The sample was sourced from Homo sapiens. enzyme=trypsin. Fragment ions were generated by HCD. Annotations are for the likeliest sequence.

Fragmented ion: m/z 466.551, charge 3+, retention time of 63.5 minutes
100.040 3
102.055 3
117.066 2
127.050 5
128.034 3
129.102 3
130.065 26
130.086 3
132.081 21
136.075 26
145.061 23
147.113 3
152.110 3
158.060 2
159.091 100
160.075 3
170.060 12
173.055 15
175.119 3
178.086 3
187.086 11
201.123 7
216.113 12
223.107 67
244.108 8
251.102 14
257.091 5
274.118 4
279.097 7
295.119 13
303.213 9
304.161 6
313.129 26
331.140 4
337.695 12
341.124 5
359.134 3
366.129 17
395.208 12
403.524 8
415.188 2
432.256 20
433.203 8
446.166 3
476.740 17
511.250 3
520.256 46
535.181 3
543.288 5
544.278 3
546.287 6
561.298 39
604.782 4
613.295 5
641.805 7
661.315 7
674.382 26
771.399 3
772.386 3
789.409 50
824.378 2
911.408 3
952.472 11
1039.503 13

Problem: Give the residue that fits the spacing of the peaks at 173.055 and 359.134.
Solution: That is a gap of 186.079, so it matches tryptophan (W) (residue mass 186.079).

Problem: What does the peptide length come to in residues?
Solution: 11 residues.

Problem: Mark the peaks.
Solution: 102.055 (immonium E), 129.102 (y1-H2O), 130.086 (y1-NH3), 136.075 (immonium Y), 145.061 (a2), 147.113 (y1), 152.110 (y2^2), 159.091 (immonium W), 173.055 (b2), 216.113 (int GW-CO), 223.107 (int SY-CO), 244.108 (int GW), 251.102 (int SY), 274.118 (int WS), 279.097 (int YD), 303.213 (y2), 331.140 (a3), 337.695 (y5^2), 341.124 (b3-H2O), 359.134 (b3), 366.129 (int SYD), 395.208 (y6^2), 432.256 (y3), 446.166 (b4), 476.740 (y7^2), 511.250 (y8-H2O^2), 520.256 (y8^2), 543.288 (y4-H2O), 561.298 (y4), 604.782 (y9-NH3^2), 613.295 (y9^2), 641.805 (y10^2), 674.382 (y5), 771.399 (y6-H2O), 772.386 (y6-NH3), 789.409 (y6), 952.472 (y7), 1039.503 (y8)

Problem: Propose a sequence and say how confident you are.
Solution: N(deam)GWSYDIEERK
Confidence in the match: secure, 99%